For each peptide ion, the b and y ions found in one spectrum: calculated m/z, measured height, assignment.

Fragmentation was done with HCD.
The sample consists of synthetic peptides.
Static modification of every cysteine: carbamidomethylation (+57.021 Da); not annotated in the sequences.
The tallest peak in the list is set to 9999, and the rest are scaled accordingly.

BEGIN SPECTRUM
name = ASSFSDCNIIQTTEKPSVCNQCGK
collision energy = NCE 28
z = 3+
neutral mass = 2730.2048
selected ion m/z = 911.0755
#mz,Abund,ion
159.076,1400,b2
204.134,600,y2
246.108,600,b3
364.165,1700,y3
525.229,500,y9(2+)
589.276,700,y10(2+)
606.266,800,y5
704.321,800,y12(2+)
754.845,2500,y13(2+)
766.297,1800,y6
818.875,3200,y14(2+)
865.365,700,y7
875.417,5898,y15(2+)
931.959,1700,y16(2+)
982.393,600,b9
988.980,2099,y17(2+)
1049.450,9999,y9
1068.995,1800,y18(2+)
1126.509,2900,y19(2+)
1170.025,7001,y20(2+)
1177.545,1899,y10
1243.559,700,y21(2+)
1287.075,800,y22(2+)
1306.588,1100,y11
1407.635,1300,y12
1508.683,1600,y13
1636.742,1100,y14
1749.826,500,y15
END SPECTRUM

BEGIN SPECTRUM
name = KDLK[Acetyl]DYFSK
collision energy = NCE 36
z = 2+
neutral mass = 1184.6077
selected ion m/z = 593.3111
#mz,Abund,ion
147.113,7590,y1
234.145,9999,y2
244.129,1851,b2
357.213,1296,b3
381.213,5370,y3
527.319,1111,b4
544.277,3887,y4
642.346,3702,b5
659.304,4258,y5
805.409,3517,b6
829.409,4443,y6
942.493,2963,y7
952.477,1111,b7
1057.520,6112,y8
END SPECTRUM

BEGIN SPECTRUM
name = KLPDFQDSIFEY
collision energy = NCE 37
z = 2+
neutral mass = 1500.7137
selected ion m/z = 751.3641
#mz,Abund,ion
182.081,9999,y1
242.186,2221,b2
311.124,417,y2
454.266,1111,b4
458.192,417,y3
466.230,555,b8(2+)
601.334,972,b5
729.393,833,b6
773.335,555,y6
844.420,2084,b7
931.452,5136,b8
1044.536,4721,b9
1191.604,972,b10
1320.647,278,b11
END SPECTRUM

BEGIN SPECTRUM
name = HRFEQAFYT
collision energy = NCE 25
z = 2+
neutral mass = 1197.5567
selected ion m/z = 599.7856
#mz,Abund,ion
120.066,600,y1
283.129,3601,y2
294.167,400,b2
349.672,600,b5(2+)
385.191,5200,b6(2+)
430.197,200,y3
458.725,9999,b7(2+)
531.256,200,y8(2+)
540.257,7201,b8(2+)
570.278,500,b4
698.337,800,b5
769.374,3300,b6
916.442,8300,b7
1061.505,100,y8
1079.506,900,b8
END SPECTRUM

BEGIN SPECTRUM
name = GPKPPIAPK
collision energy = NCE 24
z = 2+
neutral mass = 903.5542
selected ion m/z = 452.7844
#mz,Abund,ion
147.113,300,y1
155.081,1800,b2
244.166,4799,y2
283.176,1999,b3
315.203,1000,y3
331.205,200,b7(2+)
375.747,900,y7(2+)
379.732,200,b8(2+)
380.229,400,b4
424.274,200,y8(2+)
525.340,500,y5
590.366,900,b6
622.392,9999,y6
661.403,5200,b7
750.487,1300,y7
END SPECTRUM

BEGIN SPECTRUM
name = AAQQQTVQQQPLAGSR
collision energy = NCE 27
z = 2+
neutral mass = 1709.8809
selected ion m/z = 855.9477
#mz,Abund,ion
143.081,500,b2
175.119,500,y1
262.151,500,y2
271.140,1300,b3
319.172,3899,y3
390.210,2300,y4
399.199,1300,b4
503.294,400,y5
527.257,1600,b5
600.346,9999,y6
628.305,1200,b6
720.881,800,y13(2+)
727.373,1600,b7
728.405,3601,y7
784.911,800,y14(2+)
820.429,300,y15(2+)
855.432,2300,b8
856.464,5097,y8
983.490,1300,b9
984.522,6699,y9
1083.591,2900,y10
1111.549,1999,b10
1184.638,4099,y11
1312.697,2500,y12
1321.686,400,b12
1392.723,600,b13
1440.755,1000,y13
END SPECTRUM

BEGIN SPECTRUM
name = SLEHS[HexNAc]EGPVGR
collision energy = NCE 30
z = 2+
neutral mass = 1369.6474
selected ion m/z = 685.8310
#mz,Abund,ion
175.119,800,y1
201.123,4699,b2
232.140,2500,y2
428.262,1200,y4
467.225,6699,b4
485.283,9999,y5
521.252,1100,y8(2+)
614.326,4099,y6
904.437,1200,y7
1041.496,800,y8
END SPECTRUM

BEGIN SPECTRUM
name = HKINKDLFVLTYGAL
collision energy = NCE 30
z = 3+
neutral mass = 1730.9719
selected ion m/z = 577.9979
#mz,Abund,ion
132.102,9999,y1
203.139,3200,y2
247.148,500,b4(2+)
260.160,1000,y3
266.161,1200,b2
379.245,500,b3
423.224,400,y4
425.251,300,b7(2+)
493.288,300,b4
548.319,2300,b9(2+)
604.861,1899,b10(2+)
637.356,400,y6
655.385,3798,b11(2+)
736.410,300,b6
736.917,600,b12(2+)
765.427,4299,b13(2+)
800.946,1400,b14(2+)
849.494,300,b7
996.562,600,b8
1095.631,800,b9
1208.715,300,b10
END SPECTRUM

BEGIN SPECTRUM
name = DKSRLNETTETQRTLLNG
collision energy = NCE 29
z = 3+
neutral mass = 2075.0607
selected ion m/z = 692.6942
#mz,Abund,ion
190.082,3701,y2
244.129,1000,b2
303.166,1100,y3
422.220,900,b7(2+)
472.743,1899,b8(2+)
523.267,1100,b9(2+)
587.789,1100,b10(2+)
780.392,2199,b13(2+)
801.458,1300,y7
830.916,3200,b14(2+)
843.432,1100,b7
873.461,3000,y15(2+)
887.458,9398,b15(2+)
902.505,2600,y8
916.977,1800,y16(2+)
944.000,9999,b16(2+)
1031.548,1400,y9
1132.596,1300,y10
END SPECTRUM

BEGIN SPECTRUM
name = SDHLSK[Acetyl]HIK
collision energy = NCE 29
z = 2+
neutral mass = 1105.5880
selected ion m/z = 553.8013
#mz,Abund,ion
147.113,2400,y1
203.066,100,b2
260.197,1600,y2
340.125,4899,b3
397.256,1100,y3
424.206,3601,b7(2+)
452.772,9999,y7(2+)
453.209,1500,b4
480.749,1200,b8(2+)
510.285,1100,y8(2+)
540.241,400,b5
567.361,700,y4
654.393,6000,y5
710.347,900,b6
767.477,4799,y6
847.406,1999,b7
904.536,500,y7
960.490,1000,b8
END SPECTRUM

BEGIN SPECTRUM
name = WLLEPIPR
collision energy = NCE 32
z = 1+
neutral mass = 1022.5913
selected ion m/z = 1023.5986
#mz,Abund,ion
175.119,1300,y1
272.172,1700,y2
300.171,700,b2
482.309,9999,y4
542.297,600,b4
611.351,800,y5
639.350,500,b5
752.434,1300,b6
END SPECTRUM

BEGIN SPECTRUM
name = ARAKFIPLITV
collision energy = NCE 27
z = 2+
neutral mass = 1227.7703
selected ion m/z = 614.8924
#mz,Abund,ion
118.086,200,y1
219.134,5000,y2
332.218,800,y3
344.219,200,b6(2+)
392.745,1100,b7(2+)
427.278,300,b4
449.287,7699,b8(2+)
505.829,9999,b9(2+)
542.355,3999,y5
556.353,3899,b10(2+)
574.346,500,b5
655.439,200,y6
687.430,5297,b6
784.483,300,b7
897.567,3300,b8
1010.651,4199,b9
END SPECTRUM

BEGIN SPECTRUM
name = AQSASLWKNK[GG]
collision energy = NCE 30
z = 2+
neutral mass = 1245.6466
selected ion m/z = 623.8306
#mz,Abund,ion
200.103,7499,b2
261.156,4499,y1
287.135,2099,b3
358.172,700,b4
375.199,2300,y2
445.204,600,b5
503.294,4199,y3
689.373,6401,y4
802.457,2600,y5
872.462,900,b8
889.489,6098,y6
960.526,2300,y7
986.505,1100,b9
1047.558,9999,y8
END SPECTRUM